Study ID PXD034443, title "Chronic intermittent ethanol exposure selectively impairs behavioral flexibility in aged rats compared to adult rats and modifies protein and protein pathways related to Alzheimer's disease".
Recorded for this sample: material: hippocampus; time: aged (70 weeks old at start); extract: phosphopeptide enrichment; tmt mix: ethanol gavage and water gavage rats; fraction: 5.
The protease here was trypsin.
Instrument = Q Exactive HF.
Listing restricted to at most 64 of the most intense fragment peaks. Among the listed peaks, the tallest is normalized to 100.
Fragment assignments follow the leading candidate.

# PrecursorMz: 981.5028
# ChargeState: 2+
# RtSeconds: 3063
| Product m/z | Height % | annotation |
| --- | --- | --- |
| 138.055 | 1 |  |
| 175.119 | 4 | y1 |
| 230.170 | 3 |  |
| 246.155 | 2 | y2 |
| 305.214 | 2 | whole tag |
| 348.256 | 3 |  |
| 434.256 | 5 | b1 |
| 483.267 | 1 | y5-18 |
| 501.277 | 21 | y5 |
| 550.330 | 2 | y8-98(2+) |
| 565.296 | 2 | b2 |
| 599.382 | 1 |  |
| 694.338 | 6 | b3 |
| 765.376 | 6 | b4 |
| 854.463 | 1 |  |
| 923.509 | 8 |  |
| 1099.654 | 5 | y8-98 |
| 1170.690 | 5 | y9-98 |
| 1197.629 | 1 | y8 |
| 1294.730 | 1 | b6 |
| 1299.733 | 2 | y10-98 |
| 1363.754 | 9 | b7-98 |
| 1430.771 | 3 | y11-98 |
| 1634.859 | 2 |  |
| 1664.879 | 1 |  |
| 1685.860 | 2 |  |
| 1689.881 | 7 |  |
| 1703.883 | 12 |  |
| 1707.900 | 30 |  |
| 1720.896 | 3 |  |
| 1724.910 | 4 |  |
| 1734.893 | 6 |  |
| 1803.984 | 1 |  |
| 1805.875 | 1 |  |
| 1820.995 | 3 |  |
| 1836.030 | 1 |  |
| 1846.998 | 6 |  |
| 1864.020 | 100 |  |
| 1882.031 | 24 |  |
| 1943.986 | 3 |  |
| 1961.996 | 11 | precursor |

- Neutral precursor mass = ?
  1960.991 Da, obtained as 2 × (m/z − 1.00728).

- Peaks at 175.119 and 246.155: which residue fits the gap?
  gap=71.036; residue=alanine (A); residue mass=71.037

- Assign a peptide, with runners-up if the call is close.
  - (tmtpro)-EMEAPK(tmtpro)S(ph)PGTAR	almost certain

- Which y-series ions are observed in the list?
  y1, y2, y5 and y8.

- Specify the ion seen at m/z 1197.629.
  Assignment for m/z 1197.629: y8, i.e. the last 8 residues (PKSPGTAR), charge 1+.

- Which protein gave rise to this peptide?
  Synaptojanin-1 (Synj1, Q62910), residues 1154 to 1165.

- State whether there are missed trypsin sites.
  1 altogether: after K6.